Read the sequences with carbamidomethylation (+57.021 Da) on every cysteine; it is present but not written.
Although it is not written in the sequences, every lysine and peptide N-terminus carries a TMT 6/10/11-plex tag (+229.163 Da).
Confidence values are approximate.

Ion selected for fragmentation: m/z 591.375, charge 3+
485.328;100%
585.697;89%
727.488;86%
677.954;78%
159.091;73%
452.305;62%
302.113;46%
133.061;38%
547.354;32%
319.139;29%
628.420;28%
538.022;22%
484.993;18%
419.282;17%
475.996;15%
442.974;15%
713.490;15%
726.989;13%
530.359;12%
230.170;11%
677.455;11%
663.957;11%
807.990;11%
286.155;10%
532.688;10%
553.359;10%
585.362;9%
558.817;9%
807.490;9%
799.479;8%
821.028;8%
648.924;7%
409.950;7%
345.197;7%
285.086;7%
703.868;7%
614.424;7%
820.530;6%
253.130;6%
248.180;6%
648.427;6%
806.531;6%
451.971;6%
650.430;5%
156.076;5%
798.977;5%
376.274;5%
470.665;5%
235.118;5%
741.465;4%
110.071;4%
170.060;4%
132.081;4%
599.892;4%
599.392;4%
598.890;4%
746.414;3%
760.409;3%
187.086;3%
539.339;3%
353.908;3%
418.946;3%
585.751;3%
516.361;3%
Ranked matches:
- DKKPVVVWN (confident)
Modifications: only the fixed ones
Chemical formula: C75[13C]12H141N16[15N]3O19
Monoisotopic mass: 1771.0965 Da
Matched intensity: 49%
Species: Oceanidesulfovibrio marinus
Observed mass: 1771.103 Da
Peaks accounted for:
mz,ion
133.061,y1
319.139,y2
345.197,b1
530.359,b3(2+)
628.420,b5(2+)
677.954,b6(2+)
727.488,b7(2+)
820.530,b8(2+)
302.113,y2-17
585.697,p-17(3+)
286.155,internal VW
159.091,immonium W
230.170,tag ion
821.028,b8(2+) M+1

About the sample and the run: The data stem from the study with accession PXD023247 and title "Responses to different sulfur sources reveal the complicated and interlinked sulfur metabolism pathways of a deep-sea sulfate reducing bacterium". Material from Oceanidesulfovibrio marinus was analysed. Experimental condition: run type: fraction series; strain: CS1; material: cells. The protein sample was treated with trypsin for digestion. MS2 spectra: HCD, acquired on Q Exactive Plus.